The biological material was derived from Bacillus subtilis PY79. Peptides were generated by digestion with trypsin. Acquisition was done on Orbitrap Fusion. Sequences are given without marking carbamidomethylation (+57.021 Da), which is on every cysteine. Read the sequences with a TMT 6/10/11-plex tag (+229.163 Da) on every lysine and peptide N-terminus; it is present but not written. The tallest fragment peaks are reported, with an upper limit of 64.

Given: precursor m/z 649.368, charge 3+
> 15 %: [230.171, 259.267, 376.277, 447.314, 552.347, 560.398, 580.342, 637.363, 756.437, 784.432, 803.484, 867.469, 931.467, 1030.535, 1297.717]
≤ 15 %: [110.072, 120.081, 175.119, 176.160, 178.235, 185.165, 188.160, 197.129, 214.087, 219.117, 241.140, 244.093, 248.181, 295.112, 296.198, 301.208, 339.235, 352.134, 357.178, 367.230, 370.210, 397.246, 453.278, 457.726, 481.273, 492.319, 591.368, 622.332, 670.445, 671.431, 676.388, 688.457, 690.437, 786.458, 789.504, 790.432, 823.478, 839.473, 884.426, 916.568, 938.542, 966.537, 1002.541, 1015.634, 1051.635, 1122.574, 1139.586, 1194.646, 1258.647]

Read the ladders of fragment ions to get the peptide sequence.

Precursor neutral mass is 1945.082 Da (m/z 649.368, charge state 3+).

y series (read from the C-terminus; start 19.018, water plus a proton):
y1 376.277: +357.259 = K(+229.16)
y2 447.314: +71.037 = A
y3 560.398: +113.084 = L/I
y4 688.457: +128.059 = Q
y5 803.484: +115.027 = D
y6 916.568: +113.084 = L/I
y7 1015.634: +99.066 = V
End of the y ladder to MH+: 930.46 = residues not identified by this step

b-ion ladder, read starting at the N-terminus, from a single proton (1.007):
b1 367.230: +366.223 = H with the terminal +229.16
b2 481.273: +114.043 = N
b3 580.342: +99.069 = V
b4 637.363: +57.021 = G
b5 784.432: +147.069 = F
b6 931.467: +147.035 = M(+15.99)
b7 1030.535: +99.068 = V
b9 1258.647: +228.112 = a gap that could be D + L/I, or E + V, or M + P

The match is HNVGFM[+15.9949]VIDQLAK (calculated mass 1945.086 Da). Note that the steps do not separate L from I.

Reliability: 99%
Peak identities:
imm H 110.072
imm F 120.081
tag ion 230.171
b2++ 241.140
int DQ 244.093
int FM[+15.9949] 295.112
a1+ 339.235
int GFM[+15.9949] 352.134
int IDQ 357.178
b1+ 367.230
y1+ 376.277
y2+ 447.314
a2+ 453.278
b6-NH3++ 457.726
b2+ 481.273
a3+ 552.347
y3+ 560.398
b3+ 580.342
b4+ 637.363
y4-H2O+ 670.445
y4-NH3+ 671.431
y4+ 688.457
a5+ 756.437
b5+ 784.432
y5-NH3+ 786.458
y5+ 803.484
b6-CH4SO+ 867.469
y6+ 916.568
b6+ 931.467
b7-CH4SO+ 966.537
a7+ 1002.541
y7+ 1015.634
b7+ 1030.535
b9-CH4SO+ 1194.646
b9+ 1258.647